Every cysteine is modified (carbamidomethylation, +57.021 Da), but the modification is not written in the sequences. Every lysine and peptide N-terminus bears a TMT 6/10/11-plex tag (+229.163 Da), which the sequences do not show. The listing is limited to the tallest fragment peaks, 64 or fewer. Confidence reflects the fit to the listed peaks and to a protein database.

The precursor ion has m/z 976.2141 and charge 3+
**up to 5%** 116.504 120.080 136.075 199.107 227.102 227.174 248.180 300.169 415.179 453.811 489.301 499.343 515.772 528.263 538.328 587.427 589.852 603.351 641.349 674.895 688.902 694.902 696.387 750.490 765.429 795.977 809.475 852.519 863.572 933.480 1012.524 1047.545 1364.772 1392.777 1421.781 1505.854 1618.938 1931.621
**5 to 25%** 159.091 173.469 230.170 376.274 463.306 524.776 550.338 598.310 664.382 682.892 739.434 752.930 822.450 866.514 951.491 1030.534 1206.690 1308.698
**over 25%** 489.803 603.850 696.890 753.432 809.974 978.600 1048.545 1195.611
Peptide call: KYLDPMWLLLFPEGTNSSK - 0.99
Theoretical neutral mass: 2925.6283 Da
Matched intensity: 88%
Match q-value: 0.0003
Protein's organism: Chaetomium thermophilum
Measured neutral mass: 2925.620 Da
Marked peaks: 120.080 (F immonium), 136.075 (Y immonium), 159.091 (W immonium), 199.107 (int. PE-CO), 227.102 (int. PE), 227.174 (int. LL), 230.170 (tag ion), 300.169 (int. WL), 376.274 (y1), 415.179 (int. PMW), 463.306 (y2), 489.803 (b4++), 515.772 (y8-H2O++), 524.776 (y8++), 528.263 (int. PMWL), 538.328 (b5++), 550.338 (y3), 587.427 (b1), 598.310 (y9++), 603.850 (b6++), 641.349 (int. PMWLL), 664.382 (y4), 696.890 (b7++), 750.490 (b2), 753.432 (b8++), 765.429 (y5), 809.974 (b9++), 822.450 (y6), 863.572 (b3), 866.514 (b10++), 933.480 (y7-H2O), 951.491 (y7), 978.600 (b4), 1030.534 (y8-H2O), 1048.545 (y8), 1195.611 (y9), 1206.690 (b6), 1308.698 (y10), 1364.772 (a7), 1392.777 (b7), 1421.781 (y11), 1505.854 (b8), 1618.938 (b9)

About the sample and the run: The sample originates from Thermochaetoides thermophila. The sample was digested using trypsin. Note that the data were acquired on Q Exactive Plus with HCD fragmentation.